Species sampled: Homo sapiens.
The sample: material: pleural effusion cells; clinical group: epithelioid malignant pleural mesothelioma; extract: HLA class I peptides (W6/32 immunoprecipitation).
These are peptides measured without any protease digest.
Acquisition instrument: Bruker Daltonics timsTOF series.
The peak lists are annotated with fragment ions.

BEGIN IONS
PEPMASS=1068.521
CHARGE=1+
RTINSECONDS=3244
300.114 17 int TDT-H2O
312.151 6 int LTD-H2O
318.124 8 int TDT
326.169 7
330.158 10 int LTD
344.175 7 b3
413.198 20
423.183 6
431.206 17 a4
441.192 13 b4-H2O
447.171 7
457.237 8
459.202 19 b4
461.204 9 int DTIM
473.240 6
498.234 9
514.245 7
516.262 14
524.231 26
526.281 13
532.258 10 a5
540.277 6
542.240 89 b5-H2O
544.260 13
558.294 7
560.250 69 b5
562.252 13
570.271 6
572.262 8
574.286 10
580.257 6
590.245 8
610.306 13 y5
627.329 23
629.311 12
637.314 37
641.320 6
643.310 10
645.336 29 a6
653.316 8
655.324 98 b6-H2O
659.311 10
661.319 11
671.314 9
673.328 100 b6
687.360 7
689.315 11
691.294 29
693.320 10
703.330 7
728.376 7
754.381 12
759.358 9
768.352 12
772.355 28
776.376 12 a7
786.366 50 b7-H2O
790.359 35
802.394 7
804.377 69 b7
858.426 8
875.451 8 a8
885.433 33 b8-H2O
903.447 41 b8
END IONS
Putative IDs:
#1 ELTDTIMVF | 99%
Elemental formula: C48H77N9O16S
Theoretical neutral mass: 1067.5209 Da
Explained intensity: 59%
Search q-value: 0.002
From protein: FACT complex subunit SPT16 (SUPT16H, Q9Y5B9)
Residues: 60-68
Taxon: Homo sapiens
Observed mass: 1067.514 Da